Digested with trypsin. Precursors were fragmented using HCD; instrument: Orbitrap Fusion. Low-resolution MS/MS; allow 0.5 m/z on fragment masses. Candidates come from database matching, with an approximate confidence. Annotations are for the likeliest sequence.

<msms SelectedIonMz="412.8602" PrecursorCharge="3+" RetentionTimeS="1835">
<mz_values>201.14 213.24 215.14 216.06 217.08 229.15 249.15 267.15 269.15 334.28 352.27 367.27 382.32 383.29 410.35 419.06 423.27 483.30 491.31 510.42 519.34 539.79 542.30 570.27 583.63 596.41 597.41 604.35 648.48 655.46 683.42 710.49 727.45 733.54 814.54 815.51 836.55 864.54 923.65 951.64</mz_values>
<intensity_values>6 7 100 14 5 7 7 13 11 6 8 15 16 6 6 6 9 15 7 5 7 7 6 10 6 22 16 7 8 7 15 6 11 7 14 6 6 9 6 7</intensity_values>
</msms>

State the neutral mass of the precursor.
Neutral mass = 3 × (m/z − 1.00728) = 1235.559 Da.

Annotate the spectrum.
215.14 is y(2), 334.28 is y(3)-H2O, 352.27 is y(3), 367.27 is y(6)^2+, 483.30 is y(4), 539.79 is y(9)^2+, 596.41 is y(5), 733.54 is y(6)

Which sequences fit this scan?
ASSEEHLMHPV, 99%

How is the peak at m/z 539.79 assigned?
The ion observed at m/z 539.79 is y(9)^2+. It represents the last 9 residues (SEEHLMHPV), charge 2+.